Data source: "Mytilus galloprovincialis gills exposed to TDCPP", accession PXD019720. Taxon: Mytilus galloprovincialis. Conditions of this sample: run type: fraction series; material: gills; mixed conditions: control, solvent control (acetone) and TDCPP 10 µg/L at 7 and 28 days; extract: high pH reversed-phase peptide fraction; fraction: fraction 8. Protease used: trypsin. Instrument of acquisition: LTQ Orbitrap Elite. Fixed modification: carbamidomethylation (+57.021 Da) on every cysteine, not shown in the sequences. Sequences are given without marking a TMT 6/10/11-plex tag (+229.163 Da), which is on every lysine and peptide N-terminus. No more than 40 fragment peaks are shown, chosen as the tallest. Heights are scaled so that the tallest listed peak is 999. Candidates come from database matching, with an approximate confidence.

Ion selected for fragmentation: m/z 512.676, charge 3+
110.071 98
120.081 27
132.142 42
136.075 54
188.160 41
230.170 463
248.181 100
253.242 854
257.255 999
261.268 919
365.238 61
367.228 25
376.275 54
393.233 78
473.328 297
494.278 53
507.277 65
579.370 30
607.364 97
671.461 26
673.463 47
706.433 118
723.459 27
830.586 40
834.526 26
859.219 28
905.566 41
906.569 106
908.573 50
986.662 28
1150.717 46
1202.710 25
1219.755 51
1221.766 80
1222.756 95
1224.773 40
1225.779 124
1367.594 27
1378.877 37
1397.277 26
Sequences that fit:
#1 YTLVKPK (secure)
Molecular formula: C65[13C]12H129N12[15N]3O16
Explained intensity: 25%
Cleavages seen: 6 of 6
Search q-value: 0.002
Stretches of unproven order: none
Labelled peaks:
136.08: Imm-Y
230.17: intact tag
365.24: a1
376.28: y1
393.23: b1
473.33: y2
494.28: b2
579.37: a3
607.36: b3
706.43: b4
830.59: y3